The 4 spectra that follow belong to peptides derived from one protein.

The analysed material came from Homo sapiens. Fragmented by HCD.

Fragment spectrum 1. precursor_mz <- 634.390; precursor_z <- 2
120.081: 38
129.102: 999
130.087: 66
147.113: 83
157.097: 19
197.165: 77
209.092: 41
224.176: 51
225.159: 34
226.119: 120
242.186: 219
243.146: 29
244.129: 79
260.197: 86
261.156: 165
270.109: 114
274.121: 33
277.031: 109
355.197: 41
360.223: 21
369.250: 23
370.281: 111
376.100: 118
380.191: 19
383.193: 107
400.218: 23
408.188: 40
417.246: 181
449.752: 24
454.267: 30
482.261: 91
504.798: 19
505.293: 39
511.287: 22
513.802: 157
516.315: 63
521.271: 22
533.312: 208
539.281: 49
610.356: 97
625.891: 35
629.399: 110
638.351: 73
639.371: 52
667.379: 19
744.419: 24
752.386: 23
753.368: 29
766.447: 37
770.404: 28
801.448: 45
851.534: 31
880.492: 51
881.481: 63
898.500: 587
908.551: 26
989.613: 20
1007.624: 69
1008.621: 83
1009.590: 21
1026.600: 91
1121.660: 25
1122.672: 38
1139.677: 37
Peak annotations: 147.113 y1+ +K, 261.156 y2+ +N, 360.223 y3+ +V, 417.246 y4+ +G, 516.315 y5+ +V, 629.399 y6+ +L, 744.419 y7+ +D, 801.448 y8+ +G, 898.500 y9+ +P, 449.752 y9++, 1026.600 y10+ +K, 513.802 y10++, 1139.677 y11+ +L, 242.186 b2+ +KL, 370.281 b3+ +K, 851.534 b8+, 908.551 b9+ +G, 1007.624 b10+ +V, 1121.660 b11+ +N, 129.102 y1-H2O+, 130.087 y1-NH3+, 243.146 y2-H2O+, 244.129 y2-NH3+, 400.218 y4-NH3+, 880.492 y9-H2O+, 881.481 y9-NH3+, 504.798 y10-H2O++, 505.293 y10-NH3++, 224.176 b2-H2O+, 225.159 b2-NH3+, 989.613 b10-H2O+, 157.097 internal-VG, 270.109 internal-PGD, 369.250 internal-LVGV, 383.193 internal-PGDL, 482.261 internal-PGDLV, 539.281 internal-PGDLVG, 1008.621 b10+ isotope
Proposed peptide: KLKPGDLVGVNK (confidence 0.99)

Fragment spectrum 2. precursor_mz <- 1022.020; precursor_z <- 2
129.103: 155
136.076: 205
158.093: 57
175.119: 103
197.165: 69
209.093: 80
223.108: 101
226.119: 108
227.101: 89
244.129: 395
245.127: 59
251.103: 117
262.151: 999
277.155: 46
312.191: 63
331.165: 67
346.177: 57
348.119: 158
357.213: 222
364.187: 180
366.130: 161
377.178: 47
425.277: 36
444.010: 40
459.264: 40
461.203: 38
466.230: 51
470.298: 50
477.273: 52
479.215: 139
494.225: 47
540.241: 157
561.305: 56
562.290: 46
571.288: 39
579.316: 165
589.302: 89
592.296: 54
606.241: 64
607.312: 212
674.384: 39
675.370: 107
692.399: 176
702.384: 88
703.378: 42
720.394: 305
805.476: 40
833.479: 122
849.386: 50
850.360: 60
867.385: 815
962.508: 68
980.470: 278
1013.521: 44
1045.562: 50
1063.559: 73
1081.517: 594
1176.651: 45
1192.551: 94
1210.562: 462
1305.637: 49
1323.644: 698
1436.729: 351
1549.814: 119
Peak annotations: 175.119 y1+ +R, 262.151 y2+ +S, 377.178 y3+ +D, 540.241 y4+ +Y, 867.385 y7+ +PTE, 980.470 y8+ +L, 1081.517 y9+ +T, 1210.562 y10+ +E, 1323.644 y11+ +L, 1436.729 y12+ +I, 1549.814 y13+ +L, 244.129 b2+ +KD, 331.165 b3+ +S, 494.225 b4+ +Y, 607.312 b5+ +L, 720.394 b6+ +I, 833.479 b7+ +L, 1063.559 b9+ +ET, 1176.651 b10+ +L, 158.093 y1-NH3+, 245.127 y2-NH3+, 850.360 y7-NH3+, 1192.551 y10-H2O+, 1305.637 y11-H2O+, 226.119 b2-H2O+, 227.101 b2-NH3+, 589.302 b5-H2O+, 702.384 b6-H2O+, 1045.562 b9-H2O+, 466.230 a4+, 579.316 a5+, 692.399 a6+, 223.108 internal-SY-CO, 251.103 internal-SY, 277.155 internal-YL, 312.191 internal-TLP, 346.177 internal-SYL-H2O, 348.119 internal-DSY-H2O, 364.187 internal-SYL, 366.130 internal-DSY, 477.273 internal-SYLI, 479.215 internal-DSYL, 606.241 internal-PTEYD, 136.076 Y immonium
Proposed peptide: KDSYLILETLPTEYDSR (confidence 0.99)

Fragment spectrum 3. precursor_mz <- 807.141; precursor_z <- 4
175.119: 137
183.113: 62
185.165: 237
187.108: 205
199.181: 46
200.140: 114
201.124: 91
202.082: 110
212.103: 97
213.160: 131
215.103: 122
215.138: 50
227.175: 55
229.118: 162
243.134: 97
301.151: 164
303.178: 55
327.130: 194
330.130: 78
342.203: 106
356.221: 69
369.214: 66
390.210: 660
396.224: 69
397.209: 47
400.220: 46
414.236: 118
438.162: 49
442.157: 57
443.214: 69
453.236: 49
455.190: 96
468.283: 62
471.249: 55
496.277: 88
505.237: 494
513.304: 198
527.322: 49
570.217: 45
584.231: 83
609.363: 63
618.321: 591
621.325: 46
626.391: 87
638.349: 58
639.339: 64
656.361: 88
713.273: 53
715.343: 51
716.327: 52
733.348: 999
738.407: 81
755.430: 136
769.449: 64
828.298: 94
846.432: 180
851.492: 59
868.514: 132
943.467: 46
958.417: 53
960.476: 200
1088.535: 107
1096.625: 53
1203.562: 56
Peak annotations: 175.119 y1+ +R, 303.178 y2+ +Q, 390.210 y3+ +S, 505.237 y4+ +D, 618.321 y5+ +L, 733.348 y6+ +D, 846.432 y7+ +I, 960.476 y8+ +N, 1088.535 y10+ +GA, 1203.562 y11+ +D, 958.417 y17++, 213.160 b2+ +LV, 414.236 b4+ +SN, 513.304 b5+ +V, 626.391 b6+ +I, 755.430 b7+ +E, 868.514 b8+ +L, 1096.625 b10+ +LD, 301.151 y5-NH3++, 715.343 y6-H2O+, 716.327 y6-NH3+, 396.224 b4-H2O+, 397.209 b4-NH3+, 496.277 b5-NH3+, 609.363 b6-NH3+, 738.407 b7-NH3+, 851.492 b8-NH3+, 185.165 a2+, 187.108 internal-VS, 199.181 internal-LL-CO, 201.124 internal-LD-CO, 202.082 internal-SN, 212.103 internal-PN, 215.103 internal-DV, 215.138 internal-IE-CO, 227.175 internal-LL, 229.118 internal-LD, 243.134 internal-IE, 327.130 internal-DPN, 330.130 internal-DVD, 342.203 internal-VIE, 356.221 internal-IEL, 400.220 internal-VSNV, 442.157 internal-DPND, 443.214 internal-LDVD, 455.190 internal-PNDQ, 471.249 internal-ELLD, 584.231 internal-PNDQE, 713.273 internal-PNDQEE
Proposed peptide: LVSNVIELLDVDPNDQEEDGANIDLDSQR (confidence 0.99)

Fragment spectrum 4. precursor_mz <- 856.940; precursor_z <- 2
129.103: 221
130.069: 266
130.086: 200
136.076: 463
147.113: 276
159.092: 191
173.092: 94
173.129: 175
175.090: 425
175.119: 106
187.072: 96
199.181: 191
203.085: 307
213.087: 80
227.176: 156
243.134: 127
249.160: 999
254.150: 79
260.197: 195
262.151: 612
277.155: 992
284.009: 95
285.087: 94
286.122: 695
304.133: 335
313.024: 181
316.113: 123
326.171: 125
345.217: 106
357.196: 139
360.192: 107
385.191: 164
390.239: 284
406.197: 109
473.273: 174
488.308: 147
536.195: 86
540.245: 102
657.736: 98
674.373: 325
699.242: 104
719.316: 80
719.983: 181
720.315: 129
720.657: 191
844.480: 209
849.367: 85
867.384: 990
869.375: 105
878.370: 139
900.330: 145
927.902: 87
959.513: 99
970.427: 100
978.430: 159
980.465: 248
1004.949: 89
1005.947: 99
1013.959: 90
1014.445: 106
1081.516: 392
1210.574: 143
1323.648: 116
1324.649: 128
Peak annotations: 175.119 y1+ +R, 262.151 y2+ +S, 540.245 y4+ +YD, 867.384 y7+ +PTE, 980.465 y8+ +L, 1081.516 y9+ +T, 1323.648 y11+ +LE, 277.155 b2+ +YL, 390.239 b3+ +I, 849.367 y7-H2O+, 249.160 a2+, 136.076 Y immonium, 1324.649 y11+ isotope
Proposed peptide: YLILETLPTEYDSR (confidence 0.99)

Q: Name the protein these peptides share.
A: 26S proteasome regulatory subunit 6A (PSMC3, P17980).

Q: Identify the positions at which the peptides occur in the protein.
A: LVSNVIELLDVDPNDQEEDGANIDLDSQR (89-117), KLKPGDLVGVNK (144-155), KDSYLILETLPTEYDSR (155-171), YLILETLPTEYDSR (158-171).

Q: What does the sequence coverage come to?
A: 57 of 439 residues, which is 13%.